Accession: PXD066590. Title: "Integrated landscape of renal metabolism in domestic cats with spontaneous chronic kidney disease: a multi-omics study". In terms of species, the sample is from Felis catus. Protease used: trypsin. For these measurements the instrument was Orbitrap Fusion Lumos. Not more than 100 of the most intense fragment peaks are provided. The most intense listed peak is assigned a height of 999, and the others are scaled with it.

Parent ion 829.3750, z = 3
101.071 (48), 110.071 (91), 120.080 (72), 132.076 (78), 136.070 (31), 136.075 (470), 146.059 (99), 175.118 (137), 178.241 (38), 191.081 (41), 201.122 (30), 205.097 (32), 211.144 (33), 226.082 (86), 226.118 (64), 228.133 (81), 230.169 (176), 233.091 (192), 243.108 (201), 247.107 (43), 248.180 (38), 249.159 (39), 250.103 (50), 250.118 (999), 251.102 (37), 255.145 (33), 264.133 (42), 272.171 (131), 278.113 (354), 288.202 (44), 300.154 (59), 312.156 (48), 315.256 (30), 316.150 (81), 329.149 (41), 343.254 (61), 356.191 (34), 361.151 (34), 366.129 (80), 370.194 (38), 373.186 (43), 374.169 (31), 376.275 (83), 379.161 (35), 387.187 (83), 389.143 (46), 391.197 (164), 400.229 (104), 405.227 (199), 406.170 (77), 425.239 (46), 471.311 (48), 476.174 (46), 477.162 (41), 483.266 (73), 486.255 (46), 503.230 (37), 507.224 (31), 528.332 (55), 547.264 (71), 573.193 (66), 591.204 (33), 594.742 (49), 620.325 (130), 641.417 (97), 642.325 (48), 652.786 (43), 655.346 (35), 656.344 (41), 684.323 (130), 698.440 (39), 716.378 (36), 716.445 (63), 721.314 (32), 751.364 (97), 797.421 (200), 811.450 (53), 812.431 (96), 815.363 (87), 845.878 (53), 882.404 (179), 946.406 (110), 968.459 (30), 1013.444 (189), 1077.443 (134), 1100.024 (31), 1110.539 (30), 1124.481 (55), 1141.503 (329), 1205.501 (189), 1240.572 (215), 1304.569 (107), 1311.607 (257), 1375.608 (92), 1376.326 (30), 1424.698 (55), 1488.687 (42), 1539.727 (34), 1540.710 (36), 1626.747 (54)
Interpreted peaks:
* 175.12 = y1 +R
* 272.17 = y2 +P
* 400.23 = y3 +Q
* 547.26 = y4 +M[Oxidation]
* 684.32 = y5 +H
* 815.36 = y6 +M
* 946.41 = y7 +M
* 1077.44 = y8 +M
* 1205.50 = y9 +Q
* 1304.57 = y10 +V
* 652.79 = y10 2+
* 1375.61 = y11 +A
* 1488.69 = y12 +I
* 845.88 = y14 2+ +SD
* 278.11 = b2 +NY
* 391.20 = b3 +I
* 1540.71 = b13
* 255.15 = y2-NH3
* 483.27 = y4-CH4SO
* 620.33 = y5-CH4SO
* 751.36 = y6-CH4SO
* 882.40 = y7-CH4SO
* 1013.44 = y8-CH4SO
* 1141.50 = y9-CH4SO
* 594.74 = y9-NH3 2+
* 1240.57 = y10-CH4SO
* 1311.61 = y11-CH4SO
* 1424.70 = y12-CH4SO
* 1539.73 = y13-CH4SO
* 1626.75 = y14-CH4SO
* 373.19 = b3-H2O
* 374.17 = b3-NH3
* 250.12 = a2
* 300.15 = DIA internal
* 316.15 = SDI internal
* 356.19 = INQ internal
* 361.15 = QYS-H2O internal
* 366.13 = YSD internal
* 379.16 = QYS internal
* 387.19 = SDIA internal
* 406.17 = NQY internal
* 101.07 = Imm-Q
* 110.07 = Imm-H
* 136.08 = Imm-Y
Proposed peptide: NYINQYSDIAVQMMMHM[Oxidation]QPR (very strong, 99%)
Modified residues: oxidation on M17
Matched intensity: 63%
Backbone bonds with an ion: 15 of 19
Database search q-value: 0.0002
Source protein: Prosaposin (PSAP, A0ABI7YHN0)
Position in protein: 290-309
Organism: Felis catus
Measured neutral mass: 2485.103 Da
Stretches of unproven order: N1-Y2, N4-Y6, S7-D8